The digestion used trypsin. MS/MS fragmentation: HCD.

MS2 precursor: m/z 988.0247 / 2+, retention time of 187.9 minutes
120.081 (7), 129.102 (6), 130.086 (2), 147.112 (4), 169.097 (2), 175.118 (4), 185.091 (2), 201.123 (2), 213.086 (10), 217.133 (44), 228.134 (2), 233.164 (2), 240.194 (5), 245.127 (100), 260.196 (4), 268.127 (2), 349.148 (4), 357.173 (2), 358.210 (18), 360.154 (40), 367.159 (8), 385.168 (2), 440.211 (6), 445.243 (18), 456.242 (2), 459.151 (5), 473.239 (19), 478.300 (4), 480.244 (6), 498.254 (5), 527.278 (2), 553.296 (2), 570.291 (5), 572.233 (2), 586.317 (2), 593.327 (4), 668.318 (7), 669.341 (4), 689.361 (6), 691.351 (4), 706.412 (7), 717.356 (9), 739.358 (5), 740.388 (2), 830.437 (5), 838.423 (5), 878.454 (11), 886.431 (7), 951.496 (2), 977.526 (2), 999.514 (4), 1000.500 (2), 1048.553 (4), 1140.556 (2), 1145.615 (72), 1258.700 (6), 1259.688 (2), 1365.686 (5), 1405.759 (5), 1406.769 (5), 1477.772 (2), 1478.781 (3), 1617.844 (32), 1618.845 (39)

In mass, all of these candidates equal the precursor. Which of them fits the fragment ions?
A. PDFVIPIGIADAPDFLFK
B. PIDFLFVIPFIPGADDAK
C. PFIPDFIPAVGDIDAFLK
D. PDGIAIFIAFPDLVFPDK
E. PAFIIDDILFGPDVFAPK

Answer: C
Matches (b and y ions) = 3 for A, 3 for B, 17 for C, 2 for D and 6 for E.

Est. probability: 0.98
Peak assignments: 147.112 = y1, 260.196 = y2, 478.300 = y4, 593.327 = y5, 706.412 = y6, 878.454 = y8, 977.526 = y9, 1048.553 = y10, 1145.615 = y11, 1258.700 = y12, 1405.759 = y13, 1617.844 = y15, 245.127 = b2, 358.210 = b3, 570.291 = b5, 717.356 = b6, 830.437 = b7, 129.102 = y1-H2O, 130.086 = y1-NH3, 217.133 = a2, 689.361 = a6, 169.097 = PA internal, 185.091 = PD-CO internal, 213.086 = PD internal, 228.134 = AVG internal, 360.154 = PDF internal, 440.211 = PAVGD internal, 473.239 = FIPD internal, 553.296 = PAVGDI internal, 120.081 = F immonium, 1406.769 = y13 M+1, 1618.845 = y15 M+1